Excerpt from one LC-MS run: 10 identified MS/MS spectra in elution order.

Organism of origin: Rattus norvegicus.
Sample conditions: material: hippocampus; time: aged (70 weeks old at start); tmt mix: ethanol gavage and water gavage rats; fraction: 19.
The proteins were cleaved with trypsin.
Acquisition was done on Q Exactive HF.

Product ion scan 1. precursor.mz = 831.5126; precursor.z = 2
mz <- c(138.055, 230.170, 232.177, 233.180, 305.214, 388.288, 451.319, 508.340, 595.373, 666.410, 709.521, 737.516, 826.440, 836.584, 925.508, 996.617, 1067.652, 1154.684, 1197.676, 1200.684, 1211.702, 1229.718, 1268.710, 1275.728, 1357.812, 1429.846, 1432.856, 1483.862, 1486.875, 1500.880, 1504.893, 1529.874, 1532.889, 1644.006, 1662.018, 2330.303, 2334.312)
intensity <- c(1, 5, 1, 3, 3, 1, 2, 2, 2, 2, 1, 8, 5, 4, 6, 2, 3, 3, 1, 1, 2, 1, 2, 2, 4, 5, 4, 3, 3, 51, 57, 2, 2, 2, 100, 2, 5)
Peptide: (+304.21)-K(+304.21)VC(+57.02)ASGK(+304.21)
Match probability: 90%
Matched intensity: 47%
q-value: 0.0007
Neutral mass: 1661.011 Da
Fragment matches:
451.319: y1
508.340: y2
595.373: y3
666.410: y4
826.440: y5
925.508: y6
737.516: b1
836.584: b2
996.617: b3
1067.652: b4
1154.684: b5
1211.702: b6
709.521: a1
1662.018: parent
305.214: intact tag

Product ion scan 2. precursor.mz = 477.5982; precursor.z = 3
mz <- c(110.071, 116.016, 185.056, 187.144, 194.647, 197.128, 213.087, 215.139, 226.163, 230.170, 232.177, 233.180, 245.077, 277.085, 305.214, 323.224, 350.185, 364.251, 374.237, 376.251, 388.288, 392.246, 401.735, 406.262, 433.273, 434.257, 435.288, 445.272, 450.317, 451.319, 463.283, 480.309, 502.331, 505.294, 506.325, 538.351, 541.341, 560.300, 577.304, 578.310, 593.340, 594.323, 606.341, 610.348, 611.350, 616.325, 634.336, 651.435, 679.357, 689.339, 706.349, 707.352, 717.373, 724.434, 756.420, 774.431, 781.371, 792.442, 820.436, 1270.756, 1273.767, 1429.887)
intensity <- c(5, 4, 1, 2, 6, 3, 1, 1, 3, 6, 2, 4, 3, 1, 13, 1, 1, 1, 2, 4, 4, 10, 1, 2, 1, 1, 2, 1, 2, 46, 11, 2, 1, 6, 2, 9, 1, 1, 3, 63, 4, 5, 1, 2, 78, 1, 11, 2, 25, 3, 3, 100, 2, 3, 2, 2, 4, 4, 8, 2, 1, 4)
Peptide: (+304.21)-SADEIC(+57.02)K(+304.21)
Match probability: 99%
Matched intensity: 77%
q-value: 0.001
Neutral mass: 1429.773 Da
Fragment matches:
451.319: y1
226.163: y1++
611.350: y2
724.434: y3
392.246: b1
463.283: b2
578.310: b3
707.352: b4
820.436: b5
593.340: y2-H2O
594.323: y2-NH3
445.272: b2-H2O
560.300: b3-H2O
689.339: b4-H2O
364.251: a1
435.288: a2
679.357: a4
792.442: a5
245.077: internal DE
305.214: intact tag

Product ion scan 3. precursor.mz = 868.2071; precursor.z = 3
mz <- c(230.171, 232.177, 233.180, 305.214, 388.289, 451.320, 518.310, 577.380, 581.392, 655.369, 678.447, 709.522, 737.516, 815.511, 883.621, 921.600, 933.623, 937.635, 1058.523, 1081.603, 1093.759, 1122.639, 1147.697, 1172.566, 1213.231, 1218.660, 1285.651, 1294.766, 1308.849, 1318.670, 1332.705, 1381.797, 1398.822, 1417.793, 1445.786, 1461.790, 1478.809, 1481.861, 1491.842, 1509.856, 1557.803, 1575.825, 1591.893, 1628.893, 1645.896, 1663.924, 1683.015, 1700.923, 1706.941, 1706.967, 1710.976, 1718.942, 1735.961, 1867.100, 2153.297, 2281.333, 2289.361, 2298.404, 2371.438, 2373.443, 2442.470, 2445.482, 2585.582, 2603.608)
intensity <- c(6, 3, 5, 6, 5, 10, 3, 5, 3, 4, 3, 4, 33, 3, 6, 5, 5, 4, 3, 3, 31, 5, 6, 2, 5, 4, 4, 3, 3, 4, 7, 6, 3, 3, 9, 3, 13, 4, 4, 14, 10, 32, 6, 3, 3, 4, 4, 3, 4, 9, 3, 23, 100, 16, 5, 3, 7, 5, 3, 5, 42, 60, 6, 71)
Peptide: (+304.21)-K(+304.21)PSPEFSQPLK(+304.21)K(+304.21)
Match probability: 99%
Matched intensity: 20%
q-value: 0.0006
Neutral mass: 2601.599 Da
Fragment matches:
451.320: y1
883.621: y2
1093.759: y4
1308.849: y6
737.516: b1
921.600: b3
1147.697: b5
1294.766: b6
1381.797: b7
1509.856: b8
1491.842: b8-H2O
709.522: a1
1481.861: a8
305.214: intact tag

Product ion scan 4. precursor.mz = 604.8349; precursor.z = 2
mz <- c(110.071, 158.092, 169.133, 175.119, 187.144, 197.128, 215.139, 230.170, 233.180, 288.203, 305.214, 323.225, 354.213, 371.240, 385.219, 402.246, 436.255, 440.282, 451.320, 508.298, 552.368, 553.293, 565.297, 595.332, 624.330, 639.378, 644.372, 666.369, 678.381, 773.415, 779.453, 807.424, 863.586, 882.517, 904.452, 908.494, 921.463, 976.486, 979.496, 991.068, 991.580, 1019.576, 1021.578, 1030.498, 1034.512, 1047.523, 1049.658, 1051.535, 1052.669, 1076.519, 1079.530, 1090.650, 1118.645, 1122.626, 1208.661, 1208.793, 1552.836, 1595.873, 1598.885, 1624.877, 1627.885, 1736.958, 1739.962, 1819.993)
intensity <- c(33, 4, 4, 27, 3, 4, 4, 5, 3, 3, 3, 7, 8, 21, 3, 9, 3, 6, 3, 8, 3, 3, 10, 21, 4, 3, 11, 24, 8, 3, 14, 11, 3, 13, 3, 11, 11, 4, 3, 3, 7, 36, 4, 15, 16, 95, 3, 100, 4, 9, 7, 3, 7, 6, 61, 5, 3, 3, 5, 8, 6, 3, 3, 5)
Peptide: (+304.21)-MELENIR
Match probability: 90%
Matched intensity: 23%
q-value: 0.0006
Neutral mass: 1207.655 Da
Fragment matches:
175.119: y1
288.203: y2
402.246: y3
644.372: y5
773.415: y6
436.255: b1
565.297: b2
678.381: b3
807.424: b4
921.463: b5
158.092: y1-NH3
385.219: y3-NH3
1208.661: parent
305.214: intact tag

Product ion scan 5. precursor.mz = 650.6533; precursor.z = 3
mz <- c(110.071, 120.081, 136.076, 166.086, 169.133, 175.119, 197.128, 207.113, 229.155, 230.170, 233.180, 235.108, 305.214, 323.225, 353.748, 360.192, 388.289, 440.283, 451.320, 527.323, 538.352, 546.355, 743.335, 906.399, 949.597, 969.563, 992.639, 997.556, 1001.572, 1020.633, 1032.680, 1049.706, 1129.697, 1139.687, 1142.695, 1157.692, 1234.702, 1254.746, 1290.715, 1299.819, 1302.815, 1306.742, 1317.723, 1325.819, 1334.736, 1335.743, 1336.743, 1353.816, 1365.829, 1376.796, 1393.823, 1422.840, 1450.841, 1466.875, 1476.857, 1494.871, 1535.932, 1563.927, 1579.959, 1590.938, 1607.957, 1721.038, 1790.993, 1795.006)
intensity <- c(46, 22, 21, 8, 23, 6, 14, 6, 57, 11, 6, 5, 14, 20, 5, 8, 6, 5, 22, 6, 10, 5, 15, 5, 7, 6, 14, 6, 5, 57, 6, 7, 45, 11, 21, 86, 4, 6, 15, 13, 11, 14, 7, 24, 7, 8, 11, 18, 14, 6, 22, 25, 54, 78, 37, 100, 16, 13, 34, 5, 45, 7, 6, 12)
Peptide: (+304.21)-YC(+57.02)DYTEEFSK(+304.21)
Match probability: 90%
Matched intensity: 9%
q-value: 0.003
Neutral mass: 1948.938 Da
Fragment matches:
451.320: y1
538.352: y2
743.335: b3
906.399: b4
440.283: a1
120.081: immonium F
136.076: immonium Y
305.214: intact tag

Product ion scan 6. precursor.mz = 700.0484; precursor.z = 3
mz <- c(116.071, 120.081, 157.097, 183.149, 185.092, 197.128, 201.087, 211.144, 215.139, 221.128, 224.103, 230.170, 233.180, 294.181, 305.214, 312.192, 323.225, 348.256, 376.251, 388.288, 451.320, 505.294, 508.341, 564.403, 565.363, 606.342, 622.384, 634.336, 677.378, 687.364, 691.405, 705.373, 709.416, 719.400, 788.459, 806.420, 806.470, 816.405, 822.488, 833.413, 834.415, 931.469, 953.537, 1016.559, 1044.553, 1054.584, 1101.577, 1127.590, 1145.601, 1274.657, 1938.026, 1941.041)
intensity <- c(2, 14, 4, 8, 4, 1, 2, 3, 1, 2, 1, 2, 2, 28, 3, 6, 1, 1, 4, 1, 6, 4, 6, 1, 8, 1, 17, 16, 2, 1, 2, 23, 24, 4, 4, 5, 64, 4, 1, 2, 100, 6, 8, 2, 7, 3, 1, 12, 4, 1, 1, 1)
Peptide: (+304.21)-AEEAEPITFPSGGGK(+304.21)
Match probability: 99%
Matched intensity: 95%
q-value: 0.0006
Neutral mass: 2097.123 Da
Fragment matches:
451.320: y1
508.341: y2
565.363: y3
622.384: y4
709.416: y5
806.470: y6
953.537: y7
1054.584: y8
376.251: b1
505.294: b2
634.336: b3
705.373: b4
834.415: b5
931.469: b6
1044.553: b7
1145.601: b8
691.405: y5-H2O
788.459: y6-H2O
687.364: b4-H2O
816.405: b5-H2O
1127.590: b8-H2O
1274.657: b9-H2O
348.256: a1
606.342: a3
677.378: a4
806.420: a5
1016.559: a7
157.097: internal PS-CO
183.149: internal PI-CO
185.092: internal PS
197.128: internal IT-H2O
201.087: internal EA
211.144: internal PI
215.139: internal IT
294.181: internal PIT-H2O
312.192: internal PIT
120.081: immonium F
305.214: intact tag

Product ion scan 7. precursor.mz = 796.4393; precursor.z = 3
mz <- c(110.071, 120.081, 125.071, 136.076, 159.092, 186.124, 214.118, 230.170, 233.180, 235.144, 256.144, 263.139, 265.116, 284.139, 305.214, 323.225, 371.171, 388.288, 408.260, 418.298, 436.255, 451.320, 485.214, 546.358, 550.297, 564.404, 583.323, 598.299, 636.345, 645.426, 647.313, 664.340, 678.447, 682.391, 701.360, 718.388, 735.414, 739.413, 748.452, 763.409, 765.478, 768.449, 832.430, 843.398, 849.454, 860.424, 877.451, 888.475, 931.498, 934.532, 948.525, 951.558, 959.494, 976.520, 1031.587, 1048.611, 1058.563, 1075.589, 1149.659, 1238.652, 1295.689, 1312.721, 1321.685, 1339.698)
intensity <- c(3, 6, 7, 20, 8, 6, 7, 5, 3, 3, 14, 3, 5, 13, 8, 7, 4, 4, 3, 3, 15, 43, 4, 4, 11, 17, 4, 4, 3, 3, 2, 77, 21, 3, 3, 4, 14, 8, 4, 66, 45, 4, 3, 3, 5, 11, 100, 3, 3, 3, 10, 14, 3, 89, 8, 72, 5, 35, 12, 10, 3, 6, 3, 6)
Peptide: (+304.21)-MNNVNVVYTPWSNLK(+304.21)
Match probability: 99%
Matched intensity: 91%
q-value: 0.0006
Neutral mass: 2386.296 Da
Fragment matches:
451.320: y1
564.404: y2
678.447: y3
765.478: y4
951.558: y5
1048.611: y6
1149.659: y7
1312.721: y8
436.255: b1
550.297: b2
664.340: b3
763.409: b4
877.451: b5
976.520: b6
1075.589: b7
1238.652: b8
1339.698: b9
748.452: y4-NH3
934.532: y5-NH3
1031.587: y6-NH3
1295.689: y8-NH3
647.313: b3-NH3
860.424: b5-NH3
959.494: b6-NH3
1058.563: b7-NH3
1321.685: b9-H2O
408.260: a1
636.345: a3
735.414: a4
849.454: a5
948.525: a6
186.124: internal NV-CO
214.118: internal NV
235.144: internal VY-CO
256.144: internal PW-CO
263.139: internal VY
265.116: internal YT
284.139: internal PW
371.171: internal PWS
485.214: internal PWSN
598.299: internal PWSNL
136.076: immonium Y
159.092: immonium W
305.214: intact tag

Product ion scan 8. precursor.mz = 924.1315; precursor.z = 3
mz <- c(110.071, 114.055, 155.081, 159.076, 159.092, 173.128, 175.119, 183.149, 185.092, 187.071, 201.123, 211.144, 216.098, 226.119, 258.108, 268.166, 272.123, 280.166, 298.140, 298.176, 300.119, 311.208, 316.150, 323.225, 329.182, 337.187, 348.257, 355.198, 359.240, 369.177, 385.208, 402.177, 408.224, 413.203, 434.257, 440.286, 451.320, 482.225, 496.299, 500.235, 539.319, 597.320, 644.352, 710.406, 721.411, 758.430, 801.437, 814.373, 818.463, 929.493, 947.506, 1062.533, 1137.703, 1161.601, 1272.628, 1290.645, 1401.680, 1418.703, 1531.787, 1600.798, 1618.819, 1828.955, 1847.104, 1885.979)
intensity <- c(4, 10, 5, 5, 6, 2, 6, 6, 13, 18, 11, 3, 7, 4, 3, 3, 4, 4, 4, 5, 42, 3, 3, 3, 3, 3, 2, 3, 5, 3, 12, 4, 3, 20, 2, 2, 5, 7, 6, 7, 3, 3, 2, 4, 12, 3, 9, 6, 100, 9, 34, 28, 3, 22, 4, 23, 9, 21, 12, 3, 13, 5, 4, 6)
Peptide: (+42.01)-AADISQWAGPLSLQEVDEPPQHALR
Match probability: 99%
Matched intensity: 93%
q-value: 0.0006
Neutral mass: 2769.373 Da
Fragment matches:
175.119: y1
359.240: y3
496.299: y4
721.411: y6
818.463: y7
947.506: y8
1062.533: y9
1161.601: y10
1290.645: y11
1418.703: y12
1531.787: y13
1618.819: y14
1828.955: y16
1885.979: y17
114.055: b1
185.092: b2
300.119: b3
413.203: b4
500.235: b5
814.373: b7
801.437: y7-NH3
929.493: y8-H2O
1272.628: y11-H2O
1401.680: y12-NH3
1600.798: y14-H2O
482.225: b5-H2O
272.123: a3
385.208: a4
155.081: internal GP
159.076: internal AD-CO
173.128: internal IS-CO
183.149: internal PL-CO
187.071: internal AD
201.123: internal IS
211.144: internal PL
216.098: internal SQ
226.119: internal PQ
258.108: internal QE
268.166: internal GPL
280.166: internal PLS-H2O
298.140: internal DIS-H2O
298.176: internal PLS
316.150: internal DIS
329.182: internal ISQ
355.198: internal GPLS
402.177: internal SQW
539.319: internal PLSLQ
644.352: internal PPQHAL
110.071: immonium H
159.092: immonium W

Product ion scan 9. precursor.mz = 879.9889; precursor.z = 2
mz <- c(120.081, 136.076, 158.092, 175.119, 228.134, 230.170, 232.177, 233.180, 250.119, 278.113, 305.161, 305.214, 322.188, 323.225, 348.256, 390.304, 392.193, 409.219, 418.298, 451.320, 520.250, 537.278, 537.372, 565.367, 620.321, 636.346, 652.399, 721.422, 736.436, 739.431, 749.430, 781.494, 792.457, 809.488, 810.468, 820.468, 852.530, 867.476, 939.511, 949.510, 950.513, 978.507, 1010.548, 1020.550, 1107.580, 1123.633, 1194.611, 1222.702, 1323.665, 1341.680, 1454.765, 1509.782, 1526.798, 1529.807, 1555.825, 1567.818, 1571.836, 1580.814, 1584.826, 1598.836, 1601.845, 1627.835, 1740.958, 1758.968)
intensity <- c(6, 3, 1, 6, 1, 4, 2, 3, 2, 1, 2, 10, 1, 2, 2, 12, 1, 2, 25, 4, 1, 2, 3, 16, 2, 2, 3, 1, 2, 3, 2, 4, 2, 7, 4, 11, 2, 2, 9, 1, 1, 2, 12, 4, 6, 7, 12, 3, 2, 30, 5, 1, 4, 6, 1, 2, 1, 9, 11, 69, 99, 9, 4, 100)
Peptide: (+304.21)-IFSSAEALVQSFR
Match probability: 99%
Matched intensity: 53%
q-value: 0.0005
Neutral mass: 1757.963 Da
Fragment matches:
175.119: y1
322.188: y2
409.219: y3
537.278: y4
636.346: y5
749.430: y6
820.468: y7
949.510: y8
1020.550: y9
1107.580: y10
1194.611: y11
1341.680: y12
418.298: b1
565.367: b2
652.399: b3
739.431: b4
810.468: b5
939.511: b6
1010.548: b7
1123.633: b8
1222.702: b9
158.092: y1-NH3
305.161: y2-NH3
392.193: y3-NH3
520.250: y4-NH3
1323.665: y12-H2O
721.422: b4-H2O
792.457: b5-H2O
390.304: a1
537.372: a2
1758.968: parent
120.081: immonium F
305.214: intact tag
950.513: y8 isotope

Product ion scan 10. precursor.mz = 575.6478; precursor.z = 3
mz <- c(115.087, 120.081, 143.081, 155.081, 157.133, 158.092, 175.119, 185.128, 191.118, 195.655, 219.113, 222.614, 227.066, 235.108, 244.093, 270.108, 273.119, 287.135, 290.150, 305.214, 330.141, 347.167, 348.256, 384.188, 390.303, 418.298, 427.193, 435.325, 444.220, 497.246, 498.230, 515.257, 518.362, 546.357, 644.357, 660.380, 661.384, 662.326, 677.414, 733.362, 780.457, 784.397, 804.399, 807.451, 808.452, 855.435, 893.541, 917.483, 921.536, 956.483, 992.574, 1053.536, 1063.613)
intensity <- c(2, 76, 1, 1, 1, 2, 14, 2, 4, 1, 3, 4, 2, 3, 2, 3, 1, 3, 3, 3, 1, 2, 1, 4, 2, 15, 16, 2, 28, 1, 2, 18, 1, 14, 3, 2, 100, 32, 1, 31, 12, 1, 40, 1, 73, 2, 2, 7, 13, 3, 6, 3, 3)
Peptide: (+304.21)-LQDFLAAFAPGDR
Match probability: 99%
Matched intensity: 95%
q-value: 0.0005
Neutral mass: 1723.922 Da
Fragment matches:
175.119: y1
347.167: y3
444.220: y4
222.614: y4++
515.257: y5
662.326: y6
733.362: y7
804.399: y8
917.483: y9
418.298: b1
546.357: b2
661.384: b3
808.452: b4
921.536: b5
992.574: b6
1063.613: b7
158.092: y1-NH3
273.119: y2-NH3
330.141: y3-NH3
427.193: y4-NH3
497.246: y5-H2O
498.230: y5-NH3
644.357: b3-NH3
390.303: a1
518.362: a2
780.457: a4
893.541: a5
115.087: internal AA-CO
143.081: internal AA
155.081: internal PG
157.133: internal LA-CO
185.128: internal LA
191.118: internal AF-CO
219.113: internal AF
244.093: internal QD
270.108: internal PGD
290.150: internal AAF
120.081: immonium F
305.214: intact tag